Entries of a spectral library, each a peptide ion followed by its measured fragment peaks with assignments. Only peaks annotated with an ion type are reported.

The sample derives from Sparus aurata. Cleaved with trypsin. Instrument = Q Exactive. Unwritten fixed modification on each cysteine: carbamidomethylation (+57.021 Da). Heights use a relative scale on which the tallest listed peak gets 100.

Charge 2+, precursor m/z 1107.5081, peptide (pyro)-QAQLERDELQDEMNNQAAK
218.1491: 36.0 = y2,
289.1850: 27.7 = y3,
311.1337: 17.5 = b3,
400.2191: 20.2 = y4-NH3,
824.3846: 28.2 = b7,
905.4138: 28.6 = y8,
953.4316: 40.1 = b8,
1066.5109: 35.3 = b9,
1098.9904: 31.1 = parent-NH3++,
1194.5693: 31.8 = b10,
1309.5925: 100.0 = b11,
1438.6431: 51.9 = b12,
1569.6764: 33.0 = b13
Reliability: 99%

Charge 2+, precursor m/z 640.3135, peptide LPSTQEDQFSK
120.0811: 26.9 = immonium F,
129.1023: 58.0 = y1-H2O,
130.0863: 45.3 = y1-NH3,
147.1127: 55.9 = y1,
183.1491: 76.7 = a2,
185.0920: 61.3 = PS internal,
211.1440: 63.7 = b2,
234.1436: 40.4 = y2,
381.2122: 36.1 = y3,
509.2721: 39.7 = y4,
575.2629: 40.9 = y10-NH3++,
583.7692: 100.0 = y10++,
753.3376: 76.4 = y6,
982.4451: 42.7 = y8,
1052.4634: 33.3 = y9-NH3,
1069.4731: 62.7 = y9
Reliability: 99%